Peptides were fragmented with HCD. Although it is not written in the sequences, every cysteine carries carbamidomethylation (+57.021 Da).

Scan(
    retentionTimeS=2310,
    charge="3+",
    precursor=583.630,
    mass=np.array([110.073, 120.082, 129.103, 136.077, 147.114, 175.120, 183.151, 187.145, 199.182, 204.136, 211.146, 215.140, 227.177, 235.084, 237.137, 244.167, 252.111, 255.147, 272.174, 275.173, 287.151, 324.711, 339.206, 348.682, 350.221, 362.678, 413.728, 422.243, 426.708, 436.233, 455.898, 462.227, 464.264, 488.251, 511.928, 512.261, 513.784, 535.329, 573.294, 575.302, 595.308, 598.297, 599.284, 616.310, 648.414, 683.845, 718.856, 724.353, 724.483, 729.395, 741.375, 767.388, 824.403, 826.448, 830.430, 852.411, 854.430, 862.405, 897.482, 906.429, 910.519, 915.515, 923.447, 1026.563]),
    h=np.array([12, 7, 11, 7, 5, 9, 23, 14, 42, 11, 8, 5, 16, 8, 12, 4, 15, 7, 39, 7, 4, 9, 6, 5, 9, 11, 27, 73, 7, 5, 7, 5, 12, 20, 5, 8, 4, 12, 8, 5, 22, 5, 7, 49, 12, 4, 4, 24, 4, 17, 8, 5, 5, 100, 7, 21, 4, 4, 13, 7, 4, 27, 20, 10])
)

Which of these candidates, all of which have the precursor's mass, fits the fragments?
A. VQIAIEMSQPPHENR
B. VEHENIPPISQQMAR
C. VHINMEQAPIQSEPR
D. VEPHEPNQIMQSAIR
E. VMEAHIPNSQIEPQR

The peptide is VHINMEQAPIQSEPR (C). How many b and y ions match? 1 for A, 1 for B, 18 for C, 1 for D and 1 for E.

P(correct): 90%
Fragment assignments: [(110.07, "immonium H"), (175.12, "y1"), (183.15, "internal PI-CO"), (211.15, "internal PI"), (237.14, "b2"), (255.15, "y2-NH3"), (272.17, "y2"), (339.21, "internal PIQ"), (350.22, "b3"), (362.68, "b6²⁺"), (413.73, "y7²⁺"), (426.71, "b7²⁺"), (462.23, "b8²⁺"), (464.26, "b4"), (488.25, "y4"), (595.31, "b5"), (598.30, "y5-H2O"), (599.28, "y5-NH3"), (616.31, "y5"), (724.35, "b6"), (729.40, "y6"), (826.45, "y7"), (852.41, "b7"), (897.48, "y8"), (906.43, "b8-NH3"), (923.45, "b8")]